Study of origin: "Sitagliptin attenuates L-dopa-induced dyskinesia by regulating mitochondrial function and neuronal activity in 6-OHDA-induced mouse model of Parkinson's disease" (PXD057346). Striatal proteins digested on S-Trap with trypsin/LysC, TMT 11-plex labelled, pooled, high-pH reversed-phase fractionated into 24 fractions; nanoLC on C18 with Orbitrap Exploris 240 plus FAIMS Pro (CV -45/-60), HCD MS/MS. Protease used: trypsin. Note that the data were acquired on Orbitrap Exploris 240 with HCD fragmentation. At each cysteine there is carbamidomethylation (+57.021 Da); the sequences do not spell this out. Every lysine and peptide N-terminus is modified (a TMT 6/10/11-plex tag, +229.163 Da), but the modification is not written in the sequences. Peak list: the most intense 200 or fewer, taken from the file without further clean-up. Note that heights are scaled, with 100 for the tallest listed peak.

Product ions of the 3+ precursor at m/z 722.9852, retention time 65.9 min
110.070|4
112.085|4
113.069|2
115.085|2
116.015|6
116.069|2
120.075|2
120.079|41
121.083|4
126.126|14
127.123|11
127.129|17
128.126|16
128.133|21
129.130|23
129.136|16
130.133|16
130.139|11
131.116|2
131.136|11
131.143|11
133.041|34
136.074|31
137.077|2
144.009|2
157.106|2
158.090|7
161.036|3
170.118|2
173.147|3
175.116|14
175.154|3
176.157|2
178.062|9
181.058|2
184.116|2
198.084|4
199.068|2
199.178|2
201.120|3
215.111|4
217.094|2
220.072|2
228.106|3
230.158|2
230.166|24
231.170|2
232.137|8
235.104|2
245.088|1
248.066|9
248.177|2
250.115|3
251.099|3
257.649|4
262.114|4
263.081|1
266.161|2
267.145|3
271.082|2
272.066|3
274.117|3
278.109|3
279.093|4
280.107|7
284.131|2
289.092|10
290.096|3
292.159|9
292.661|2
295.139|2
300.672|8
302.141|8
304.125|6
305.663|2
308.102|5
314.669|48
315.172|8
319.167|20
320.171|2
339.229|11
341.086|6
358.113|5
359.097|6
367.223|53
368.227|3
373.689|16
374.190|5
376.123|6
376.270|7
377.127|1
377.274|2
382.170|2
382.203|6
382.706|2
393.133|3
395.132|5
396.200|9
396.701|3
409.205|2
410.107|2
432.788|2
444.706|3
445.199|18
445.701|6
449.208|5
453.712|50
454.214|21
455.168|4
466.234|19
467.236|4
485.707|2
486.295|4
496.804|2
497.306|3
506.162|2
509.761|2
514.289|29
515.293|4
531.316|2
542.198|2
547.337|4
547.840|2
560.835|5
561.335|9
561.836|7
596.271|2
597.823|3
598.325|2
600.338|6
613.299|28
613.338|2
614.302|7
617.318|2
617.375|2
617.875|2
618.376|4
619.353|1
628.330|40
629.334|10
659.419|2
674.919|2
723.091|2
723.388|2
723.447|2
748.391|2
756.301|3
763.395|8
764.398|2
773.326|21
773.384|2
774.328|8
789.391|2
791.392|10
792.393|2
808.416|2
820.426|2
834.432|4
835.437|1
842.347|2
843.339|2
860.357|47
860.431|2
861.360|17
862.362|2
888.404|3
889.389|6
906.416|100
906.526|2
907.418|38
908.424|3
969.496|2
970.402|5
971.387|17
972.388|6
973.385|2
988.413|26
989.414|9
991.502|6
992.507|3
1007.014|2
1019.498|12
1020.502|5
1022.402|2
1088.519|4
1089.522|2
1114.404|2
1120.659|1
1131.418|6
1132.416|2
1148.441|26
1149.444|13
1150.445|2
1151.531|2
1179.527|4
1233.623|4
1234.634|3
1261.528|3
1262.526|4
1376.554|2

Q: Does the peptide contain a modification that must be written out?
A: No modifications to list.

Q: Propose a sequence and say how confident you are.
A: HFNYDICQSCFFSGR - 0.99

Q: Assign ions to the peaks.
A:
110.070: immonium H
112.085: immonium R-NH3
120.079: immonium F
121.083: immonium F iso1
126.126: tag reporter
127.123: tag reporter
127.129: tag reporter
128.126: tag reporter
128.133: tag reporter
129.130: tag reporter
129.136: tag reporter
130.133: tag reporter
130.139: tag reporter
131.136: tag reporter
131.143: tag reporter
133.041: immonium C(cam)
136.074: immonium Y
137.077: immonium Y iso1
157.106: y1-H2O
158.090: y1-NH3
175.116: y1
184.116: b1++
215.111: y2-NH3
217.094: internal-FS-H2O
220.072: internal-SC-CO
230.166: tag ion
231.170: tag ion iso1
232.137: y2
235.104: internal-FS
248.066: internal-SC
250.115: internal-NY-CO
251.099: internal-YD-CO
257.649: b2++
262.114: internal-FN
267.145: internal-FF-CO
274.117: internal-IC
278.109: internal-NY
279.093: internal-YD
280.107: internal-CF-CO
289.092: internal-CQ
290.096: internal-CQ iso1
295.139: internal-FF
302.141: y3-NH3
305.663: b3-H2O++
308.102: internal-CF
314.669: b3++
315.172: b3++ iso1
319.167: y3
320.171: y3 iso1
339.229: a1
358.113: internal-CQS-H2O
367.223: b1
368.227: b1 iso1
376.123: internal-CQS
377.127: internal-CQS iso1
382.170: internal-FFS
393.133: internal-NYD
395.132: internal-SCF
396.200: b4++
396.701: b4++ iso1
444.706: b5-H2O++
445.199: b5-NH3++
445.701: b5-NH3++ iso1
449.208: y4-NH3
453.712: b5++
454.214: b5++ iso1
455.168: internal-CFF
466.234: y4
467.236: y4 iso1
485.707: y8-H2O++
486.295: a2
514.289: b2
515.293: b2 iso1
542.198: internal-SCFF
596.271: y5-NH3
600.338: a3
613.299: y5
614.302: y5 iso1
628.330: b3
629.334: b3 iso1
756.301: y6-NH3
763.395: a4
764.398: a4 iso1
773.326: y6
773.384: b4-H2O
774.328: y6 iso1
791.392: b4
792.393: b4 iso1
842.347: y7-H2O
843.339: y7-NH3
860.357: y7
861.360: y7 iso1
862.362: y7 iso2
888.404: b5-H2O
889.389: b5-NH3
906.416: b5
907.418: b5 iso1
908.424: b5 iso2
970.402: y8-H2O
971.387: y8-NH3
972.388: y8-NH3 iso1
973.385: y8-NH3 iso2
988.413: y8
989.414: y8 iso1
991.502: a6
992.507: a6 iso1
1019.498: b6
1020.502: b6 iso1
1131.418: y9-NH3
1132.416: y9-NH3 iso1
1148.441: y9
1149.444: y9 iso1
1150.445: y9 iso2
1151.531: a7
1179.527: b7
1261.528: y10
1262.526: y10 iso1
1376.554: y11

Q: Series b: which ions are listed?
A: b1, b2, b3, b4, b5, b6 and b7.

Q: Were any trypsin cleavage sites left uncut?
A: There are none.

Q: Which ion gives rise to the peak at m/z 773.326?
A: The signal at m/z 773.326 is annotated y6: the last 6 residues (CFFSGR), charge 1+.